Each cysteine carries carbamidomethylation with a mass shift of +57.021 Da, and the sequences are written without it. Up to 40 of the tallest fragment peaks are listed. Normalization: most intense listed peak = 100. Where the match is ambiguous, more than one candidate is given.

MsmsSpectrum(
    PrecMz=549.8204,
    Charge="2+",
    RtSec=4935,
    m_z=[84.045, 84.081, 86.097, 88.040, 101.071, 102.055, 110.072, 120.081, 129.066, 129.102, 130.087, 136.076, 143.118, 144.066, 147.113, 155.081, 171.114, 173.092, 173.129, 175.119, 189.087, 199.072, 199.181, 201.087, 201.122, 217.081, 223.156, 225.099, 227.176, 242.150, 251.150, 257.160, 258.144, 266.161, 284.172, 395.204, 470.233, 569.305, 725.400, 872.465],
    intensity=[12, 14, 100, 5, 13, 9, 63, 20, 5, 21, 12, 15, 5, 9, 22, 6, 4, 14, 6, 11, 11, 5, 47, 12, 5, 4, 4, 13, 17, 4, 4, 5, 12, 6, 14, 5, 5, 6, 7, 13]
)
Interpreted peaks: 147.113 -> y1, 284.172 -> y2, 470.233 -> y4, 569.305 -> y5, 725.400 -> y7, 872.465 -> y8, 227.176 -> b2, 129.102 -> y1-H2O, 130.087 -> y1-NH3, 266.161 -> y2-H2O, 199.181 -> a2, 143.118 -> VA-CO internal, 171.114 -> VA internal, 84.081 -> immonium K-NH3, 86.097 -> immonium L/I, 88.040 -> immonium D, 110.072 -> immonium H, 120.081 -> immonium F
First choice: IIFGVVADHK
Assignment confidence: almost certain, 99%
Calculated monoisotopic mass: 1097.6233 Da | Precursor mass error: +2.7 ppm | Explained intensity: 67% | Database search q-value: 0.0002 | Source protein: Major facilitator superfamily (MFS) profile domain-containing protein (mct-6, O17328) | Organism: Caenorhabditis elegans | Residues whose order the peaks leave open: G4-V5, A7-D8

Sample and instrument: Species listed for the study: Caenorhabditis elegans and Homo sapiens. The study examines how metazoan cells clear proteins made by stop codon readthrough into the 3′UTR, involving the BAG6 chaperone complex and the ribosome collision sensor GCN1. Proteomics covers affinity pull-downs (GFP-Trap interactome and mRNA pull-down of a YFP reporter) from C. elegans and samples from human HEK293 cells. Enzymatic digestion was performed using trypsin. Instrument: Q Exactive HF, HCD.